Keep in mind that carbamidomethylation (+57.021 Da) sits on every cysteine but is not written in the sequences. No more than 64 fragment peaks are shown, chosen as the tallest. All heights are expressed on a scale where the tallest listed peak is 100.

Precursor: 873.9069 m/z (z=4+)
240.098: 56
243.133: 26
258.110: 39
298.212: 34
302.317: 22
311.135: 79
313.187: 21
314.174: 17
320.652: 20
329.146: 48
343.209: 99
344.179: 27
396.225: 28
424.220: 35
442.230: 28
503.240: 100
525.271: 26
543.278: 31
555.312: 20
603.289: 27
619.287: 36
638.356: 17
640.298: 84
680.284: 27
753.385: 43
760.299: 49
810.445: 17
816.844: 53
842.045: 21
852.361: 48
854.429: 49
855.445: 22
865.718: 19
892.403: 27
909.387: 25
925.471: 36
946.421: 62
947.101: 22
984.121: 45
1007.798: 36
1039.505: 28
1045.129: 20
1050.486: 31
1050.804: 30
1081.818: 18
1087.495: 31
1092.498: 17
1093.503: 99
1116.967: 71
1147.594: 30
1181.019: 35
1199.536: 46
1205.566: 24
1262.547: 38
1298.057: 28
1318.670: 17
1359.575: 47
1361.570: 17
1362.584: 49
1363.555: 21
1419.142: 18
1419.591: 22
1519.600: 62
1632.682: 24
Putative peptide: TIEQAIIEAYKGDDELALCCCNATLHCPAR
Chance of being right: 0.50
Other possibilities: TIEQALIEAYKGDDELALCCCNATLHCPAR, 0.50
Measured neutral mass: 3491.598 Da
Peak assignments, taking the likeliest candidate:
240.098 → internal EQ-H2O
243.133 → internal IE
258.110 → internal EQ
298.212 → internal AII
311.135 → internal EQA-H2O
313.187 → internal QAI
320.652 → y5^2
329.146 → internal EQA
343.209 → y3
344.179 → b3
442.230 → internal IEQA
503.240 → y4
525.271 → b5-H2O
543.278 → b5
638.356 → b6-H2O
640.298 → y5
680.284 → y11^2
753.385 → y6
760.299 → y12^2
816.844 → y13^2
842.045 → y21^3
852.361 → y14^2
854.429 → y7
865.718 → y22^3
925.471 → y8
946.421 → y24^3
984.121 → y25^3
1007.798 → y26^3
1039.505 → y9
1050.486 → y27^3
1050.804 → b27^3
1093.503 → y28^3
1116.967 → y19^2
1181.019 → y20^2
1199.536 → y10
1262.547 → y21^2
1298.057 → y22^2
1359.575 → y11
1362.584 → y23^2
1419.142 → y24^2
1519.600 → y12
1632.682 → y13

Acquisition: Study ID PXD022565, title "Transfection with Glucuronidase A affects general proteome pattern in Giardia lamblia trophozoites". Sample species: Giardia duodenalis assemblage B. Recorded for this sample: strain: WBC6; material: trophozoites; genotype: wild type (untransfected); medium: modified TYI-S-33. Digest: trypsin. Recorded with HCD fragmentation (instrument: Q Exactive HF).